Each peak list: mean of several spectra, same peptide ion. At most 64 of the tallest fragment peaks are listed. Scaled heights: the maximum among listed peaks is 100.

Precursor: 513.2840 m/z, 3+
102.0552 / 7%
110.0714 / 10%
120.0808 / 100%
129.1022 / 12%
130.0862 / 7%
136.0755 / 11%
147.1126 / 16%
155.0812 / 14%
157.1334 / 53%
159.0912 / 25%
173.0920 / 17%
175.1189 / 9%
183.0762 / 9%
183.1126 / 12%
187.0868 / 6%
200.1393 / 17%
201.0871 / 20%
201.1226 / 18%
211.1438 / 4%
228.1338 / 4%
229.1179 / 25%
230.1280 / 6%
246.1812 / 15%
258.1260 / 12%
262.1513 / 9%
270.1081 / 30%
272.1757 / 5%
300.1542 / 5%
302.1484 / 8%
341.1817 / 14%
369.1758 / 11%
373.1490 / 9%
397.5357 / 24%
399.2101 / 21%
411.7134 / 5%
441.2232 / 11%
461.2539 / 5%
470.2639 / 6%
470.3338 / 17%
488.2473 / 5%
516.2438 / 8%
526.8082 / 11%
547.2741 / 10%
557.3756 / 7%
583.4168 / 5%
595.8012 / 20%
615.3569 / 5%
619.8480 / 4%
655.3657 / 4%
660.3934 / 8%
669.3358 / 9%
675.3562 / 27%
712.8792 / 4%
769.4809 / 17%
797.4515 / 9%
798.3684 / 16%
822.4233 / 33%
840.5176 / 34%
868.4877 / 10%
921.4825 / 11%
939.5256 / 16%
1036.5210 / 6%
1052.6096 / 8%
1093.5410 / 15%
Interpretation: LDAWLAAHTIAEVK
Confidence: high
Alternative assignments: none
Share of listed intensity explained: 25%
Bonds covered: 10 of 13
Stretches of unproven order: T9-E12
Fragment matches:
147.1126,y1 +K
246.1812,y2 +V
660.3934,y6
797.4515,y7 +H
868.4877,y8 +A
939.5256,y9 +A
470.2639,y9^2+
1052.6096,y10 +L
526.8082,y10^2+
619.8480,y11^2+ +W
655.3657,y12^2+ +A
712.8792,y13^2+ +D
229.1179,b2 +LD
300.1542,b3 +A
129.1022,y1-H2O
130.0862,y1-NH3
201.1226,a2
373.1490,int. DAW
102.0552,imm. E
110.0714,imm. H
159.0912,imm. W

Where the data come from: The biological source of the sample is Escherichia coli. Tandem mass spectra were obtained by HCD.